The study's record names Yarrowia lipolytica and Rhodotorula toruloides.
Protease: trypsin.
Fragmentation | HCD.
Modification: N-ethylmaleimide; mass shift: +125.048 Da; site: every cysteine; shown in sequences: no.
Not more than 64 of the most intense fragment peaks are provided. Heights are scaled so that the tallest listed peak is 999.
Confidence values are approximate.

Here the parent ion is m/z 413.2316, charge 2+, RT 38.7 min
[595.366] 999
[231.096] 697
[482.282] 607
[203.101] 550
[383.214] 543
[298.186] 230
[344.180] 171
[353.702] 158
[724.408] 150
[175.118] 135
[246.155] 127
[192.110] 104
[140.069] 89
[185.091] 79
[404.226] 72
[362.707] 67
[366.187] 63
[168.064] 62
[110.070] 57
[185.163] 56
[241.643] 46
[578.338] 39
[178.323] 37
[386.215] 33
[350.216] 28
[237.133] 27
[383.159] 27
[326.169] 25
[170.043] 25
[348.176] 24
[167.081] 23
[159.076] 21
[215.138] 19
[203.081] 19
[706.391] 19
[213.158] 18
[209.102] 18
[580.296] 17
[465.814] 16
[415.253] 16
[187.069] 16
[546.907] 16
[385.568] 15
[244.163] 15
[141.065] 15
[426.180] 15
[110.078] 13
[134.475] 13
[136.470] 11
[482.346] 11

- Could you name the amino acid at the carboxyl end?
  Residue: arginine (R).

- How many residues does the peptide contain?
  7 residues long.

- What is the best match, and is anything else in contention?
  TELVHAR (prob. 0.99)

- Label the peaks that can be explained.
  110.070	immonium H
175.118	y1
185.163	int LV-CO
203.101	a2
209.102	int HA
213.158	int LV
231.096	b2
237.133	int VH
241.643	y4++
246.155	y2
298.186	y5++
326.169	b3-H2O
344.180	b3
350.216	int LVH
353.702	y6-H2O++
362.707	y6++
366.187	y3-NH3
383.214	y3
404.226	p-H2O++
482.282	y4
578.338	y5-NH3
595.366	y5
706.391	y6-H2O
724.408	y6

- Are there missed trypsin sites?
  None present.

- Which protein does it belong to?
  40S ribosomal protein s15 (Rt10032_c03g1631, A0A511KDW7, Rhodotorula toruloides), residues 38 to 44; number of other genes with the same peptide: 1.